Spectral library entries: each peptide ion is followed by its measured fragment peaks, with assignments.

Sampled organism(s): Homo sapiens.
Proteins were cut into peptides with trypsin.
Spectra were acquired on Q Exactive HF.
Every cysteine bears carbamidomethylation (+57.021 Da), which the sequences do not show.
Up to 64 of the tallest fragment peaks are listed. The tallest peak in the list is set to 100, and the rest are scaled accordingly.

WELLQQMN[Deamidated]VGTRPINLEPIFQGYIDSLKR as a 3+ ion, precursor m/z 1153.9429
242.150 <7.9> (int LQ); 288.134 <18.1> (a2);
299.103 <9.5>; 316.129 <100.0> (b2);
355.234 <9.2> (int LLQ); 429.213 <75.9> (b3);
503.330 <42.8> (y4); 514.303 <9.5> (a4);
542.300 <14.3> (b4); 557.270 <7.3>;
613.829 <12.5> (y10^2); 618.355 <8.3> (y5);
670.360 <12.3> (b5); 718.898 <35.7> (y12^2);
719.401 <35.9> (y12^2+i); 781.399 <7.7> (b6-17);
798.417 <11.0> (b6); 873.406 <7.2>;
881.494 <11.6>; 882.479 <10.2>;
951.528 <38.0> (y8); 1011.527 <7.2>;
1012.529 <11.4> (b17^2); 1079.582 <22.2> (y9);
1080.600 <20.9>; 1095.589 <7.0>;
1113.547 <11.6>; 1114.207 <11.0>;
1131.142 <13.0>; 1142.593 <15.6>;
1143.565 <8.5> (b9); 1148.293 <11.9>;
1148.612 <14.3>; 1159.142 <36.3> (y20^2);
1159.642 <65.0> (y20^2+i); 1208.675 <31.3> (y21^2);
1225.638 <7.3>; 1226.656 <33.4> (y10);
1265.723 <15.4>; 1266.201 <52.4> (y22^2);
1331.226 <13.8>; 1331.720 <60.0> (y23^2);
1340.730 <7.9>; 1353.695 <8.5>;
1373.663 <10.1>; 1378.685 <7.4>;
1386.745 <10.9> (y24-18^2); 1387.234 <21.9> (y24-17^2);
1395.241 <17.8>; 1395.745 <74.1> (y24^2);
1436.794 <76.9> (y12); 1442.748 <9.6>;
1450.776 <15.2> (y25-18^2); 1457.736 <11.8> (b12);
1459.284 <18.6>; 1459.772 <70.5> (y25^2);
1482.741 <8.6>; 1486.719 <7.0>;
1516.317 <42.4> (y26^2); 1565.822 <10.6> (y13);
1572.903 <33.3>; 1573.358 <35.1>;
2023.039 <10.0>; 2024.050 <20.0> (b17)
Match confidence: probable, 90%
Alternative assignments: WELLQQMNVGTRPIN[Deamidated]LEPIFQGYIDSLKR | unlikely, 5%

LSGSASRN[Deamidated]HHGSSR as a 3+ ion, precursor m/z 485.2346
110.072 <100.0> (immonium H); 113.072 <5.7>;
115.088 <6.3>; 117.067 <6.1>;
127.100 <3.7>; 129.102 <7.4>;
155.119 <7.7>; 167.093 <7.8> (int HG-28);
170.091 <3.8>; 172.573 <4.0>;
173.129 <45.4> (a2); 175.120 <16.1> (y1);
195.089 <16.3> (int HG); 201.124 <22.1> (b2);
225.099 <9.9>; 235.083 <3.4>;
240.136 <4.8> (b3-18); 272.136 <16.0> (y5^2);
275.125 <3.8> (int HH); 282.121 <5.1> (int HGS);
340.665 <7.0> (y6^2); 349.184 <5.2> (y3);
406.206 <25.3> (y4); 447.231 <5.6>;
543.265 <13.3> (y5); 555.263 <6.5> (y10^2);
564.270 <5.4>; 574.261 <8.6>;
618.288 <4.1> (y12-18^2); 626.800 <4.7>;
627.289 <26.0> (y12^2); 661.294 <14.4>;
670.318 <10.9>; 670.811 <38.2> (y13^2);
680.326 <27.8> (y6); 774.378 <16.2> (b8);
795.351 <6.3> (y7); 804.666 <4.5>;
911.432 <8.2> (b9); 1438.678 <4.6>
Match confidence: probable, 95%